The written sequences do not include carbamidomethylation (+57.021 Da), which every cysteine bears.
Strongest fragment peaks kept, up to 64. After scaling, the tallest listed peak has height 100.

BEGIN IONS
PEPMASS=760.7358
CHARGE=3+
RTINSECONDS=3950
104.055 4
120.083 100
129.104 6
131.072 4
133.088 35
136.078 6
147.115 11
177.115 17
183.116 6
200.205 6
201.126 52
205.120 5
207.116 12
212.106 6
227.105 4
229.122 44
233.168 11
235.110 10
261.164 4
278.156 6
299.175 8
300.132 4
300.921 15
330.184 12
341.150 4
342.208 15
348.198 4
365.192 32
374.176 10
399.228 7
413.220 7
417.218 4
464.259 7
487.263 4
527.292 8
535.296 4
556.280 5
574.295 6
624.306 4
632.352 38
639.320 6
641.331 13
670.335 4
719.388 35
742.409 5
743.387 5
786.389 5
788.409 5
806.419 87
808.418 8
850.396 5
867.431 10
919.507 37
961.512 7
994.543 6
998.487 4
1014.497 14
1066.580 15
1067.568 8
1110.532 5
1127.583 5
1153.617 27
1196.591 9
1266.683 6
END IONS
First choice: DILGQNPEFISFLSSPAVSMK - 99%
Modifications: none
Molecular formula: C103H162N24O32S
Monoisotopic mass: 2279.1508 Da
Mass error: +15.2 ppm
Fragment matches:
104.055 imm. M
120.083 imm. F
129.104 y1-H2O
147.115 y1
201.126 a2
207.116 int SF-CO
212.106 int NP
227.105 int PE
229.122 b2
233.168 int FI-CO
235.110 int SF
261.164 int FI
278.156 y2
299.175 int LGQ
300.132 int GQN
330.184 int FIS-H2O
341.150 int NPE
342.208 b3
348.198 int FIS
365.192 y3
374.176 int PEF
399.228 b4
413.220 int LGQN
464.259 y4
487.263 int PEFI
527.292 b5
535.296 y5
574.295 int PEFIS
624.306 b6-NH3
632.352 y6
641.331 b6
719.388 y7
788.409 y8-H2O
806.419 y8
850.396 b8-NH3
867.431 b8
919.507 y9
1014.497 b9
1066.580 y10
1127.583 b10
1153.617 y11
1196.591 b11-H2O
1266.683 y12

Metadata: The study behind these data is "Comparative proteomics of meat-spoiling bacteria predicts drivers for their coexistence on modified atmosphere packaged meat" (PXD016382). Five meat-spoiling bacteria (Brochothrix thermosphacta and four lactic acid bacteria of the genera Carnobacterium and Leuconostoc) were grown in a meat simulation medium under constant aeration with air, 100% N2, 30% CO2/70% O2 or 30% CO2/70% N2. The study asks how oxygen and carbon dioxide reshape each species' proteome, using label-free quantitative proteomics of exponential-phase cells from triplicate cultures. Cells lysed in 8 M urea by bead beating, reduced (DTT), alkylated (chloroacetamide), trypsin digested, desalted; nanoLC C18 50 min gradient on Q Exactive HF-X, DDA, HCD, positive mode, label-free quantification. The sample: material: bacterial cells; medium: meat simulation medium; time: exponential growth phase. Digested with trypsin. Setup: Q Exactive HF-X, HCD.